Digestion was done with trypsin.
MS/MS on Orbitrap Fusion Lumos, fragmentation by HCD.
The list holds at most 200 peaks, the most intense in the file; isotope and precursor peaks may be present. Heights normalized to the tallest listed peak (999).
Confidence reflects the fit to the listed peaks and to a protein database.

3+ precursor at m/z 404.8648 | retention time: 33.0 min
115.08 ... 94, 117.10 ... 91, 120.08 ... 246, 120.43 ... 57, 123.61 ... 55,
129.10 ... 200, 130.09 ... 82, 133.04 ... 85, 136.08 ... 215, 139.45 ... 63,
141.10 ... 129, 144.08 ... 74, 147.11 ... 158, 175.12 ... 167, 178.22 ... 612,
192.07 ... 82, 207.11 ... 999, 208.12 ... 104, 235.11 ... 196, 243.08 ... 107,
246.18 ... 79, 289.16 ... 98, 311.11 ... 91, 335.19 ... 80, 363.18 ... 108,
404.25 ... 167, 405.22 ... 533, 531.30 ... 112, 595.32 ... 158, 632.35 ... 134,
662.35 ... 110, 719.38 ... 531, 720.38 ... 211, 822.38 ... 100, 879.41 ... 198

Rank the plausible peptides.
SFVC(+57.02)STK(+114.04)NR
Match confidence: 0.99
Runners-up: none in contention

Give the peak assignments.
mz,ion
120.08,imm F
175.12,y1
207.11,a2
208.12,a2 iso1
235.11,b2
289.16,y2
531.30,y3
632.35,y4
719.38,y5
720.38,y5 iso1
879.41,y6

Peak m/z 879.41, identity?
m/z: 879.41 | Ion: y6 | Description: the last 6 residues (CSTKNR), charge 1+

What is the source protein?
Cell division control protein 45 homolog (CDC45, O75419), residues 476 to 484.